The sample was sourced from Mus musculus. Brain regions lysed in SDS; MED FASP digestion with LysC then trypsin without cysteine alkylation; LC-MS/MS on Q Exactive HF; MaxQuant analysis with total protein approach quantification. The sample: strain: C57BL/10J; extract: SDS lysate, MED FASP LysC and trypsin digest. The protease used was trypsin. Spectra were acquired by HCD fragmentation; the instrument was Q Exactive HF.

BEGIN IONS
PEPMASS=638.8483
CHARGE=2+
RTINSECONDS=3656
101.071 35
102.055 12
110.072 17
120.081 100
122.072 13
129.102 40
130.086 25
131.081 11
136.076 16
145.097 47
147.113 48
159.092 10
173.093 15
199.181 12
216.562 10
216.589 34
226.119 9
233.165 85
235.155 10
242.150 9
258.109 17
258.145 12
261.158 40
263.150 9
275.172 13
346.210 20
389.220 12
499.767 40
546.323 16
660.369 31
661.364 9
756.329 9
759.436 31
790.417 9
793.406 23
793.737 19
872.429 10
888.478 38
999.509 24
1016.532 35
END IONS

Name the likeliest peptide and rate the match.
FLQEVNSLAQK
Estimated confidence: 99%

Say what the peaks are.
101.071	imm. Q
102.055	imm. E
120.081	imm. F
129.102	y1-H2O
130.086	y1-NH3
147.113	y1
233.165	a2
242.150	internal LQ
258.109	internal QE
258.145	y2-NH3
261.158	b2
275.172	y2
346.210	y3
389.220	b3
499.767	y9-H2O^2+
546.323	y5
660.369	y6
759.436	y7
888.478	y8
999.509	y9-NH3
1016.532	y9

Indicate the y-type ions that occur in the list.
y1, y2, y3, y5, y6, y7, y8 and y9.

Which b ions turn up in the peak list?
b2 and b3.

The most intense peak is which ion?
It is imm. F at m/z 120.081: the immonium ion of phenylalanine.